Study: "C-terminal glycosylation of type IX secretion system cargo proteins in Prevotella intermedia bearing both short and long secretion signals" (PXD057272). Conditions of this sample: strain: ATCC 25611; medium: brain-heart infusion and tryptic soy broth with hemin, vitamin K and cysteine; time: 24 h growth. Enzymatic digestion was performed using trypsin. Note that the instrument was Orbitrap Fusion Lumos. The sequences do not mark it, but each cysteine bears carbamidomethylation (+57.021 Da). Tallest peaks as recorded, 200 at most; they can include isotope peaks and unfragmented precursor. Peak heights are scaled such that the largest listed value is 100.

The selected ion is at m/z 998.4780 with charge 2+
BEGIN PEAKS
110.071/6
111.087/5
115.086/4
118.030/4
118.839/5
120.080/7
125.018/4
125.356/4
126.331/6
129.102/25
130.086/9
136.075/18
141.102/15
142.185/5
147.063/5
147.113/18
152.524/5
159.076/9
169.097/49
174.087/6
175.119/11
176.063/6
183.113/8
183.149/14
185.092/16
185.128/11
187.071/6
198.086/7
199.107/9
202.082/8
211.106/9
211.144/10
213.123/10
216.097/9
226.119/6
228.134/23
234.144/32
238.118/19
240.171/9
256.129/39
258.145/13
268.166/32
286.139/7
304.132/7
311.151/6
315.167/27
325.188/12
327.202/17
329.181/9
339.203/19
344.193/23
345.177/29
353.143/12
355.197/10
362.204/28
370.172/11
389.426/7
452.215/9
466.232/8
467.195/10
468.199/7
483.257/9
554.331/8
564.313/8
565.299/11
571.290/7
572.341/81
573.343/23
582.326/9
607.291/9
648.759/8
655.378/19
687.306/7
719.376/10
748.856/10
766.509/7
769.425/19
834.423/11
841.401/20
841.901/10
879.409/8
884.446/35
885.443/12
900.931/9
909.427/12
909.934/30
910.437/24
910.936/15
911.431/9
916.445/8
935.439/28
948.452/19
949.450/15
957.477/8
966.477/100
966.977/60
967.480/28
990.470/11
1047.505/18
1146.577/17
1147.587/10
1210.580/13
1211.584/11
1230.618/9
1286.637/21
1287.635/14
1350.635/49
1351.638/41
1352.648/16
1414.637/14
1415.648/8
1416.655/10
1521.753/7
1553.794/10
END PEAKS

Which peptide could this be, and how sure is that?
INSPAVGM(ox)YVDNM(ox)PIQSK
Reliability: very strong, 99%

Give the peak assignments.
129.102 y1-H2O+, 130.086 y1-NH3+, 136.075 Y immonium, 147.113 y1+, 211.106 b2-NH3+, 228.134 b2+, 234.144 y2+, 238.118 int. SPA-H2O, 256.129 int. SPA, 268.166 int. PAV, 304.132 int. VGM(ox), 315.167 b3+, 325.188 int. PAVG, 329.181 int. IQS, 339.203 int. PIQ, 344.193 y3-H2O+, 345.177 y3-NH3+, 355.197 int. SPAV, 362.204 y3+, 370.172 int. NSPA, 466.232 b5-NH3+, 467.195 int. VGM(ox)Y, 483.257 b5+, 554.331 y5-H2O+, 564.313 b6-H2O+, 565.299 b6-NH3+, 572.341 y5+, 573.343 y5+ M+1, 582.326 b6+, 655.378 y6-CH4SO+, 719.376 y6+, 769.425 y7-CH4SO+, 841.401 y15++, 841.901 y15++ M+1, 884.446 y8-CH4SO+, 885.443 b9-CH4SO+, 948.452 y8+, 949.450 y8+ M+1, 966.477 parent-CH4SO++, 966.977 parent-CH4SO++ M+1, 967.480 parent-CH4SO++ M+2, 1146.577 y10-CH4SO+, 1147.587 y10-CH4SO+ M+1, 1210.580 y10+, 1211.584 y10+ M+1, 1350.635 y12-CH4SO+, 1351.638 y12-CH4SO+ M+1, 1352.648 y12-CH4SO+ M+2, 1414.637 y12+, 1415.648 y12+ M+1, 1416.655 y12+ M+2